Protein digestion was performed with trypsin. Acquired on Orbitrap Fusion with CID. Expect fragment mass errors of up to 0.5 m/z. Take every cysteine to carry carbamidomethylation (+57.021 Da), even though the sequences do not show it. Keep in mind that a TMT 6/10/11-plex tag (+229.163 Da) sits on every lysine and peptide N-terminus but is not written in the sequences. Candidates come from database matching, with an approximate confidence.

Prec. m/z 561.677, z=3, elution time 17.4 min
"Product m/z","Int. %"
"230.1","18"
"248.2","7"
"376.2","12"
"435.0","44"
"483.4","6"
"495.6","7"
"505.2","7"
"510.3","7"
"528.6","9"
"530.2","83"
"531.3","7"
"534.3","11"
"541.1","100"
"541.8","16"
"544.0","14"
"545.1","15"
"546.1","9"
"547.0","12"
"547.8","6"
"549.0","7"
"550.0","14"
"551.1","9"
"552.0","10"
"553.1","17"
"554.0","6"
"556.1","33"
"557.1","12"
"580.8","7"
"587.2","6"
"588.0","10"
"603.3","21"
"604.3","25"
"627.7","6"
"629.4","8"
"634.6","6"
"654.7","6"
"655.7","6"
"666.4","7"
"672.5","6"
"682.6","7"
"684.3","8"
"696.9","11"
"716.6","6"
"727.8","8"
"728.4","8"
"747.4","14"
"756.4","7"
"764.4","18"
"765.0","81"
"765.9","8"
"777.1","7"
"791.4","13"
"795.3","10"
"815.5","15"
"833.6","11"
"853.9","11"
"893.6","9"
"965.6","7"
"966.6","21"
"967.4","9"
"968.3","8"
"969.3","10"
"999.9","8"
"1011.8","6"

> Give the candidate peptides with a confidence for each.
1. SGHKPDNIK - firm, 98%

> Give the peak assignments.
376.2 = y1; 435.0 = b4++; 541.1 = b6++; 587.2 = y6++; 603.3 = y3; 815.5 = y5; 965.6 = b5